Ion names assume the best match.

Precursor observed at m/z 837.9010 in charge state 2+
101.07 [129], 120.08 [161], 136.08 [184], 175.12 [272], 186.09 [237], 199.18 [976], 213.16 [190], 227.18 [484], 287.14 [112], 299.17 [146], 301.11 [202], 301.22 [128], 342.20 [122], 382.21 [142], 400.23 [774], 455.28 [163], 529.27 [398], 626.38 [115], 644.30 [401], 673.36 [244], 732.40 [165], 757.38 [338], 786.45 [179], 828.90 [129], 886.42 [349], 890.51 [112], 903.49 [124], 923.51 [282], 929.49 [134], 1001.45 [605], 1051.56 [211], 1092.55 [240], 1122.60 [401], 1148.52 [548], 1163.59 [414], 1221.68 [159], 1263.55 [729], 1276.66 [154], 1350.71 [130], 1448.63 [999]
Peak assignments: y1 (175.12) | y3 (400.23) | y4 (529.27) | y5 (644.30) | y6 (757.38) | y7 (886.42) | y8 (1001.45) | y9 (1148.52) | y10 (1263.55) | y12 (1448.63) | b2 (227.18) | a2 (199.18) | prec-H2O²⁺ (828.90) | internal GQ (186.09) | internal LGQ (299.17) | internal GQD (301.11) | imm(Q) (101.07) | imm(F) (120.08)
Candidates:
* ILGQDFDELDEPQR 0.99
Modifications: none | Share of listed intensity explained: 66% | Bonds covered: 10 of 13 | Neutral mass: 1673.787 Da | Order not fixed by the main ion series: G3-Q4, P12-Q13
Probable co-eluting peptide: LVLEVAQHLGENVVR (2+), giving b2 (213.16) | b4 (455.28) | y6 (673.36) | y7 (786.45) | b8 (890.51) | y8 (923.51) | y9 (1051.56) | y10 (1122.60) | y12 (1350.71)

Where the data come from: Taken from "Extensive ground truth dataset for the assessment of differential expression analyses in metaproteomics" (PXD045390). The digesting enzyme was trypsin. The instrument was Orbitrap Exploris 480, and the fragmentation method was HCD.